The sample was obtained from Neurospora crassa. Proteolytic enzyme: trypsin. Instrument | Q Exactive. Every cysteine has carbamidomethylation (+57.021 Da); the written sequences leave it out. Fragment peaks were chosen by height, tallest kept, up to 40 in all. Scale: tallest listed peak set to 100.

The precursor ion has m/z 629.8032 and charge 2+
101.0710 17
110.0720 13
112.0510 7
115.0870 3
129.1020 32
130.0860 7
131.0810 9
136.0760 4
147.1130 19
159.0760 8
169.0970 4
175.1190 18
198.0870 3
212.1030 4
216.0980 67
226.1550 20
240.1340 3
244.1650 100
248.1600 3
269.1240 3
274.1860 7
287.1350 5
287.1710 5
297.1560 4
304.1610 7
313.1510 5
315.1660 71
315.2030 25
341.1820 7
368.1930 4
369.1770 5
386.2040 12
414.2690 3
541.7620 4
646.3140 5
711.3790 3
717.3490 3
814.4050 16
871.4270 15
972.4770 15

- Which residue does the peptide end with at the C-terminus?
  The residue is arginine (R).

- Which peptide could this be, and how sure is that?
  SAQTGPANVEER 99%

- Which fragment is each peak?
  y1 (175.1190); y2 (304.1610); y5 (646.3140); y6 (717.3490); y7 (814.4050); y8 (871.4270); y9 (972.4770); b2 (159.0760); b3 (287.1350); y10-H2O(2+) (541.7620); b3-H2O (269.1240); a2 (131.0810); immonium Q (101.0710)

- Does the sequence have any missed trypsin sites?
  None present.